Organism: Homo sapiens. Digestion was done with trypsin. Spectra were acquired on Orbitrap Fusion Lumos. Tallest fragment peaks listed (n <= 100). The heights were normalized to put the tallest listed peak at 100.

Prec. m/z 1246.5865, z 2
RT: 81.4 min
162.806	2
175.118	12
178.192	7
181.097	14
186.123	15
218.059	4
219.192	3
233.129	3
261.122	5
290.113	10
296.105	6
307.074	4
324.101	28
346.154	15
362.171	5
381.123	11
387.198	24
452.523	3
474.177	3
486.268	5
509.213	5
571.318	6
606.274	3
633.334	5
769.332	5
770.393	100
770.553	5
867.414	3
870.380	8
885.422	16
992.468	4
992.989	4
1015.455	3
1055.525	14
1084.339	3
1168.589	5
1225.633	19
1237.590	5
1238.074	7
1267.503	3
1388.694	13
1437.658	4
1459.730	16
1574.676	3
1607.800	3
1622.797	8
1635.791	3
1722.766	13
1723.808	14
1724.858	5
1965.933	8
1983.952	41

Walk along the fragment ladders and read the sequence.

The precursor m/z of 1246.5865 at charge 2+ translates to a neutral mass of 2491.158 Da.

y ions, from the C-terminus, starting at water plus a proton (19.018):
y1 175.118: +156.100 = R
y3 387.198: +212.080 = a gap, perhaps D + P
y4 486.268: +99.070 = V
y5 633.334: +147.066 = F
y6 770.393: +137.059 = H
y7 885.422: +115.029 = a gap consistent with D
y9 1055.525: +170.103 = a gap, perhaps A + V, or G + L/I
y11 1225.633: +170.108 = a gap, perhaps A + V, or G + L/I
y12 1388.694: +163.061 = Y
y13 1459.730: +71.036 = A
y14 1622.797: +163.067 = Y
y? 1983.952: +361.155 = an unresolved gap
Delta mass, final y ion to intact peptide (MH+): 508.21 = an unresolved gap

Reading from the N-terminal end, the b series starts at a proton (1.007):
b2 324.101: +323.094 = a gap, perhaps C(+57.02) + Y
b3 381.123: +57.022 = G
b4 509.213: +128.090 = K
b5 606.274: +97.061 = P
b6 769.332: +163.058 = Y
b7 870.380: +101.048 = T
b? 1437.658: +567.278 = an unresolved gap

Combined: [323.094]GKPYTYAY[170.108][170.103][115.029]HFV[212.080]R. These steps give only the mass of each gap.

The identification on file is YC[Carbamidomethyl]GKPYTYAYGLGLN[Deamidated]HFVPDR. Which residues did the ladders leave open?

YC[Carbamidomethyl] weighs 323.094, for the gap of 323.094.
GL weighs 170.106, for the gap of 170.108.
GL weighs 170.106, for the gap of 170.103.
N[Deamidated] weighs 115.027, for the gap of 115.029.
PD weighs 212.080, for the gap of 212.080.
Total: 2491.163 Da calculated, 2491.158 Da from the precursor.

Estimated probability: 99%
Explained peaks:
175.118,y1
186.123,GK internal
218.059,C[Carbamidomethyl]G internal
233.129,PY-CO internal
261.122,PY internal
296.105,a2
324.101,b2
346.154,C[Carbamidomethyl]GK internal
362.171,PYT internal
381.123,b3
387.198,y3
486.268,y4
509.213,b4
606.274,b5
633.334,y5
769.332,b6
770.393,y6
867.414,y7-H2O
870.380,b7
885.422,y7
992.468,y17²⁺
1055.525,y9
1225.633,y11
1237.590,p-H2O²⁺
1238.074,p-NH3²⁺
1388.694,y12
1437.658,b12
1459.730,y13
1622.797,y14
1722.766,b15
1965.933,y17-H2O
1983.952,y17